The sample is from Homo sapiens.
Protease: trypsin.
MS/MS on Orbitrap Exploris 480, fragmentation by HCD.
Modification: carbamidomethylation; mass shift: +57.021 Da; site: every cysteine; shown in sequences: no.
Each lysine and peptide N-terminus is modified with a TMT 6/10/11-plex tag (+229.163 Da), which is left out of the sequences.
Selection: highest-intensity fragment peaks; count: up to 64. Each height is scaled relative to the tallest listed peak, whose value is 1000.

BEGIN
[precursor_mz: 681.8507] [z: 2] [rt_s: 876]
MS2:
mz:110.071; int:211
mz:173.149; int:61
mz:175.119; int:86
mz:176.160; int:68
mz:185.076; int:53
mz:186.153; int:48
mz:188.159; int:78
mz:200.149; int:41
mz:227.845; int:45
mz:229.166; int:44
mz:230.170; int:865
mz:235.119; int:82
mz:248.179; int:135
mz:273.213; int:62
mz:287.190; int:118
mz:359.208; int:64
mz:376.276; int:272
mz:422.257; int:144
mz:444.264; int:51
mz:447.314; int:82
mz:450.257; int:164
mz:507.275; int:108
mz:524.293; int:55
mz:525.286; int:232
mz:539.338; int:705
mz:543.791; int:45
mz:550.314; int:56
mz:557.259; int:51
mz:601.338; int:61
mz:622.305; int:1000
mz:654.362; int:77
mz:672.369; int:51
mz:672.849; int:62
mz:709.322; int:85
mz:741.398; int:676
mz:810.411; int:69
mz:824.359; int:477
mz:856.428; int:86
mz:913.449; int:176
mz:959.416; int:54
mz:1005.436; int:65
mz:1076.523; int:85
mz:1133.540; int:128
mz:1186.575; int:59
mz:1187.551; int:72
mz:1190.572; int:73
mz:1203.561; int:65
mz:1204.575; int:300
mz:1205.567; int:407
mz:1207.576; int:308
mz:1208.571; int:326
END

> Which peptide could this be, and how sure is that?
GYGN(deam)SDYK, probability 99%

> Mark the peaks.
230.170 is cleaved tag, 287.190 is b1, 376.276 is y1, 422.257 is a2, 450.257 is b2, 507.275 is b3, 539.338 is y2, 622.305 is b4, 654.362 is y3, 672.849 is p-H2O^2+, 709.322 is b5, 741.398 is y4, 824.359 is b6, 856.428 is y5, 913.449 is y6, 1076.523 is y7

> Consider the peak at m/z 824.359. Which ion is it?
m/z 824.359 corresponds to b6, i.e. the first 6 residues (GYGNSD), charge 1+.